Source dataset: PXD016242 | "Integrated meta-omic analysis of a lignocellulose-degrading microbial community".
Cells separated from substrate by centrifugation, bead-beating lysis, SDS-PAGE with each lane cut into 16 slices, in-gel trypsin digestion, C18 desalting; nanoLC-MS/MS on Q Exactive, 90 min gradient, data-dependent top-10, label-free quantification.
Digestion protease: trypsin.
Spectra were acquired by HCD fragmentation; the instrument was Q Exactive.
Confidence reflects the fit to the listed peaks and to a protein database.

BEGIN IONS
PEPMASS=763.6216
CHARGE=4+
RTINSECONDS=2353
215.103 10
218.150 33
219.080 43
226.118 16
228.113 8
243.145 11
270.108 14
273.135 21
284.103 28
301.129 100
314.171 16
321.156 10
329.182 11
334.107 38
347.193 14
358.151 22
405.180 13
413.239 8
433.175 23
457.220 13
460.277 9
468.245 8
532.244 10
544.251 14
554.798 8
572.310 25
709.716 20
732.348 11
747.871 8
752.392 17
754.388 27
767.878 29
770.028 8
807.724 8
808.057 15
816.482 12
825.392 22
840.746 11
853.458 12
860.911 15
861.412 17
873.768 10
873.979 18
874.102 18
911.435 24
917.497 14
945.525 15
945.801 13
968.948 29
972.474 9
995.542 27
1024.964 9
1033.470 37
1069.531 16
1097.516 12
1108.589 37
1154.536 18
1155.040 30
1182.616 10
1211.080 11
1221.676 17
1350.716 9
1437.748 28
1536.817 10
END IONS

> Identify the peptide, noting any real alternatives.
M(ox)ADVVVINKEDTAN(deam)FEDIEEVRENVR
Reliability: 98%

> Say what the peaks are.
b2 = 219.080 | b3 = 334.107 | y17++ = 1033.470 | y19++ isotope = 1155.040 | y16++ = 968.948 | y12++ = 767.878 | y9++ = 572.310 | y15++ = 911.435 | b4 = 433.175 | y13++ = 825.392 | y19++ = 1154.536 | y22+++ isotope = 874.102 | y14++ isotope = 861.412 | DVV internal = 314.171 | y20+++ isotope = 808.057 | y14++ = 860.911 | b3-CH4SO = 270.108 | a4 = 405.180 | y18++ = 1097.516 | y20++ = 1211.080 | y21+++ = 840.746 | y22+++ = 873.768 | b5 = 532.244 | y17-NH3++ = 1024.964 | y19+++ = 770.028 | DVVV internal = 413.239 | y20+++ = 807.724 | b5-CH4SO = 468.245

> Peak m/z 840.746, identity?
m/z 840.746 is y21+++: the last 21 residues (VINKEDTANFEDIEEVRENVR), charge 3+.

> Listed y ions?
y9, y12, y13, y14, y15, y16, y17, y18, y19, y20, y21 and y22.

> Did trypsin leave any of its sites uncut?
The missed-cleavage count is 2, with no cut after K9 and R22.

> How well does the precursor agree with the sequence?
The calculated m/z equals 763.6198; accordingly, the error equals +2.3 ppm.